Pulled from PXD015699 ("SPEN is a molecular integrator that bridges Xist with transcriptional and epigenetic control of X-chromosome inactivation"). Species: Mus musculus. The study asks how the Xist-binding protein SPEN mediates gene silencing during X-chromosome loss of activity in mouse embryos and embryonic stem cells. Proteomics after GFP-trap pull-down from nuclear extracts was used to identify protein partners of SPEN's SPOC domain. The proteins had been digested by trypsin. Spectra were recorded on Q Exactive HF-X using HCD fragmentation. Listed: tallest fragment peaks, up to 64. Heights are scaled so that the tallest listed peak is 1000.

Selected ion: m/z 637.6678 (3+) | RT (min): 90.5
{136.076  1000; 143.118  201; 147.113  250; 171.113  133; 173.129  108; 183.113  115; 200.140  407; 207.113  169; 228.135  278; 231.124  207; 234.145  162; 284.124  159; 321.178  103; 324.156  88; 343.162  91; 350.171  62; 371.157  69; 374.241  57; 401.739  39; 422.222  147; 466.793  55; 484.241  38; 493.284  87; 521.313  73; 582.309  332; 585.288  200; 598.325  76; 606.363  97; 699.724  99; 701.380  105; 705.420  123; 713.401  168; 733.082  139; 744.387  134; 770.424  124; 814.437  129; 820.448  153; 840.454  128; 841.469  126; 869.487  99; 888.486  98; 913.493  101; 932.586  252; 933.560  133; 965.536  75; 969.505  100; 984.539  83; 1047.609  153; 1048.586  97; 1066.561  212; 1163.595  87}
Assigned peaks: 136.076 immonium Y | 582.309 y10^2+ | 147.113 y1 | 1066.561 y9 | 143.118 a2 | 171.113 b2 | 969.505 y8 | 324.156 int. PPE | 521.313 y4 | 350.171 int. SVY | 374.241 y3
Possible peptides:
1) LGDSVYLPPEAFTFNIK (prob. 0.99)
Chemical formula: C91H135N19O26
Calculated monoisotopic mass: 1909.9826 Da
Explained intensity: 32%
Bond coverage: 7 of 16
Protein's organism: Mus musculus
Neutral mass: 1909.982 Da
Order taken from the database: L1-G2, D3-L7, E10-T13, N15-I16